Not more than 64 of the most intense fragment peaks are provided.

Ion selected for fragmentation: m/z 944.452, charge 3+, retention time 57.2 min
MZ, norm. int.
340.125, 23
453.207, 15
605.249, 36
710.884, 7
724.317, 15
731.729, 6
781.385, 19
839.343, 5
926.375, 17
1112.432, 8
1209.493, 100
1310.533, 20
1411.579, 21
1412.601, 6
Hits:
1) DSHITNLK(gg)GLNLTTPGESDGFC(cam)ANR, probability 0.90
Modified residues: a diglycine remnant of ubiquitin on K8 and carbamidomethylation on C22
Calculated monoisotopic mass: 2830.3304 Da
Cleavages seen: 10 of 24
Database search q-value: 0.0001
From protein: Coronin-7 (Coro7, Q9D2V7)
Position in protein: 481-505
Species: Mus musculus
Neutral mass: 2830.334 Da
Stretches of unproven order: D1-H3, T5-L7, K8-L12, G16-E17, G20-R25
Fragment annotation: 340.125 -> b3, 453.207 -> b4, 605.249 -> y11^2+, 710.884 -> b12^2+, 724.317 -> y6, 781.385 -> b7, 839.343 -> y7, 926.375 -> y8, 1112.432 -> y10, 1209.493 -> y11, 1310.533 -> y12, 1411.579 -> y13

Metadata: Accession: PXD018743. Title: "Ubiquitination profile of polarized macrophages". The sample analysed here came from Mus musculus. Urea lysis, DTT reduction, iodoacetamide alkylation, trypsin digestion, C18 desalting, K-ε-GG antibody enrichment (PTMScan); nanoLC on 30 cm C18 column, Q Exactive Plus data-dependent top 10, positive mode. The sample: material: macrophages; treatment: interleukin-4; extract: K-ε-GG ubiquitin remnant peptide enrichment. Protease: trypsin. Note that fragmentation was by HCD.